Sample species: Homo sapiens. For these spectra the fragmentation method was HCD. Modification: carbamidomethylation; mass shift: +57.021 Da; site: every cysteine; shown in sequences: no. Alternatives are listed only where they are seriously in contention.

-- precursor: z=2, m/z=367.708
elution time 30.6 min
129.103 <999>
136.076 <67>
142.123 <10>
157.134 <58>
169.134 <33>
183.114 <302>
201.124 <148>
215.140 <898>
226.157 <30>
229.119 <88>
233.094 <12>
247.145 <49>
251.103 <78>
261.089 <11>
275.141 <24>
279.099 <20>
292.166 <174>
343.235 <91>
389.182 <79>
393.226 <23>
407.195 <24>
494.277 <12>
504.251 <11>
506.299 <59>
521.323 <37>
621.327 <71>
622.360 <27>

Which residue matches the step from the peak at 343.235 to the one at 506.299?
The gap is 163.064, which matches tyrosine (Y), residue mass 163.063.

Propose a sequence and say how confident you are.
LDYKPV (95%)

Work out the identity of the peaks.
y(2): 215.140
y(3): 343.235
y(4): 506.299
y(5): 621.327
b(2): 229.119
a(2): 201.124
internal-KP: 226.157
internal-DY-CO: 251.103
internal-DY: 279.099
internal-YK: 292.166
internal-DYK: 407.195
internal-DYKP: 504.251
imm(Y): 136.076

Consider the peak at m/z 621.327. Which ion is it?
It is y(5) at m/z 621.327: the last 5 residues (DYKPV), charge 1+.